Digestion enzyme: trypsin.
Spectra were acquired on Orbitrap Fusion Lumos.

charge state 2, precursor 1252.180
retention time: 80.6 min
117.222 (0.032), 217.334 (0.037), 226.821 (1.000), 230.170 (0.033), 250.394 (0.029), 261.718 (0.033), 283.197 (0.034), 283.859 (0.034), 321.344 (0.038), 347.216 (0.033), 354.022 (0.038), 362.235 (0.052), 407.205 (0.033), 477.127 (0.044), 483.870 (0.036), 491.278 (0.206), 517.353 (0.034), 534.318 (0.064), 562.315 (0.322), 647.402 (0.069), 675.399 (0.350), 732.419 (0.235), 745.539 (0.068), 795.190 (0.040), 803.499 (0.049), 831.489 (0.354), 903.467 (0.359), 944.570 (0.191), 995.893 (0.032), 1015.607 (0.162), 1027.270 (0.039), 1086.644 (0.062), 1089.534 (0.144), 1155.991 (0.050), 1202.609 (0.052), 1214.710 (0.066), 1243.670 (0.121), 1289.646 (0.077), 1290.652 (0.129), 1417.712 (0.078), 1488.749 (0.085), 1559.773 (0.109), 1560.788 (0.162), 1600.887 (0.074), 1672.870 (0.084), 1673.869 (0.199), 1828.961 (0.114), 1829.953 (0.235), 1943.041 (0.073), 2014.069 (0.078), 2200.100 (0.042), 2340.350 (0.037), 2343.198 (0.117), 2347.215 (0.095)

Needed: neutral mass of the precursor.
Using (m/z − 1.00728) × 2, the mass is 2502.345 Da.

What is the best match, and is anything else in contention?
#1 [+304.2071]-GEAIGVIAAQSIGEPGTQLTMR, probability 0.99

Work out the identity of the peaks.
{"y3": 407.205, "y8": 903.467, "y10": 1089.534, "y11": 1202.609, "y12": 1289.646, "y13": 1417.712, "y14": 1488.749, "y15": 1559.773, "y16": 1672.870, "y18": 1828.961, "b1": 362.235, "b2": 491.278, "b3": 562.315, "b4": 675.399, "b5": 732.419, "b6": 831.489, "b7": 944.570, "b8": 1015.607, "b9": 1086.644, "b10": 1214.710, "b14": 1600.887, "a3": 534.318, "a4": 647.402, "a6": 803.499, "parent-NH3^2+": 1243.670, "y15 iso1": 1560.788, "y18 iso1": 1829.953}

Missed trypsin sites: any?
The peptide contains none.

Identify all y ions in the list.
y3, y8, y10, y11, y12, y13, y14, y15, y16 and y18.

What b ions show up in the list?
b1, b2, b3, b4, b5, b6, b7, b8, b9, b10 and b14.